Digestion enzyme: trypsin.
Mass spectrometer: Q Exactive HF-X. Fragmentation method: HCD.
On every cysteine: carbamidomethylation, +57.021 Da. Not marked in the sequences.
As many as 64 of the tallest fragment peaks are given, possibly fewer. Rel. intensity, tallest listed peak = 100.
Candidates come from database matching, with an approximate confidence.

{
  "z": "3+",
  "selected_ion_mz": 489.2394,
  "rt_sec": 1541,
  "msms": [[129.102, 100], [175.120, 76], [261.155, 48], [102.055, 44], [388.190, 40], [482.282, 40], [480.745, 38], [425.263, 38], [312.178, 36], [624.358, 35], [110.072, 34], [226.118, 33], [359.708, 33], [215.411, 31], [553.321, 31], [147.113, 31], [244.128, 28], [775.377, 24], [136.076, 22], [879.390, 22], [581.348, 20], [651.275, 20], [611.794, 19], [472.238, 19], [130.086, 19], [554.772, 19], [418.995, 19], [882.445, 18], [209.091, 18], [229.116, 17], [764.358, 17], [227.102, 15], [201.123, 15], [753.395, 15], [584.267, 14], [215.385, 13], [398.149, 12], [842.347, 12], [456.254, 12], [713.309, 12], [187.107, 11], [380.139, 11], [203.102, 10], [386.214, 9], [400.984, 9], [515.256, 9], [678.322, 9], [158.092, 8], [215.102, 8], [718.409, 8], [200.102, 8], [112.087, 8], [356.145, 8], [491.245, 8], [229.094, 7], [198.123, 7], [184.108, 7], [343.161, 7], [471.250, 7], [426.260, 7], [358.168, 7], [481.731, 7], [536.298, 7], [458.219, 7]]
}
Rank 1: DKGGPEEEAQIHR
Certainty: very high, 98%
Close rivals: none
Modifications: none
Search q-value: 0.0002
Order not fixed by the main ion series: D1-K2, P5-E6
Peak annotations:
- 102.055: imm. E
- 110.072: imm. H
- 112.087: imm. R-NH3
- 158.092: y1-NH3
- 175.120: y1
- 226.118: b2-H2O
- 227.102: b2-NH3
- 244.128: b2
- 312.178: y2
- 356.145: internal PEE
- 358.168: b4
- 425.263: y3
- 536.298: y4-NH3
- 553.321: y4
- 554.772: y9²⁺
- 584.267: b6
- 611.794: y11²⁺
- 624.358: y5
- 713.309: b7
- 753.395: y6
- 842.347: b8
- 882.445: y7